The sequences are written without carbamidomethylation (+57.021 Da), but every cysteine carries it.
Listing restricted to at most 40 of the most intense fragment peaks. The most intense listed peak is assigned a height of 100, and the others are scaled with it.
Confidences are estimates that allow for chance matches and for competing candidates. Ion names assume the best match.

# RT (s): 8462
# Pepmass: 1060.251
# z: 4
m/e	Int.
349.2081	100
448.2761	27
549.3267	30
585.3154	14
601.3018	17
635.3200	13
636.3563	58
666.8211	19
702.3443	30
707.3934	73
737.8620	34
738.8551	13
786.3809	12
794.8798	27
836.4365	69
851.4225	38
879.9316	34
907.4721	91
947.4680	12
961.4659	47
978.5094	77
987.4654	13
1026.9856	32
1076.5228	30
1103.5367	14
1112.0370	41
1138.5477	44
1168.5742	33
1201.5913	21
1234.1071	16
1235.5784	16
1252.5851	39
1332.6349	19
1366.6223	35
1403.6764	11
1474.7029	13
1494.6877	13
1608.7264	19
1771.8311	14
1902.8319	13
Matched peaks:
| m/z | ion |
|---|---|
| 349.2081 | y3 |
| 448.2761 | y4 |
| 549.3267 | y5 |
| 636.3563 | y6 |
| 707.3934 | y7 |
| 836.4365 | y8 |
| 907.4721 | y9 |
| 978.5094 | y10 |
| 1138.5477 | y11 |
| 1252.5851 | y12 |
| 1366.6223 | y13 |
| 1494.6877 | y14 |
| 1608.7264 | y15 |
| 1902.8319 | y17 |
| 585.3154 | b5 |
| 987.4654 | b8 |
| 1201.5913 | b10 |
| 601.3018 | b10²⁺ |
| 1332.6349 | b11 |
| 666.8211 | b11²⁺ |
| 1403.6764 | b12 |
| 702.3443 | b12²⁺ |
| 1474.7029 | b13 |
| 737.8620 | b13²⁺ |
| 794.8798 | b14²⁺ |
| 851.4225 | b15²⁺ |
| 879.9316 | b16²⁺ |
| 961.4659 | b17²⁺ |
| 1026.9856 | b18²⁺ |
| 1076.5228 | b19²⁺ |
| 1112.0370 | b20²⁺ |
| 1168.5742 | b21²⁺ |
| 1234.1071 | b22²⁺ |
| 1103.5367 | b20-NH3²⁺ |
Best candidate: YKGHVTWDTLMAANLGYMVALMYNQNNCAAEASTVTTK
Confidence: 99%
Modified residues: only the fixed ones
Cleavages seen: 28 of 37
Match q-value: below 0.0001

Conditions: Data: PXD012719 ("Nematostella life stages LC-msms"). The sample originates from Nematostella vectensis. Proteolysis: trypsin. Instrument: Q Exactive, HCD.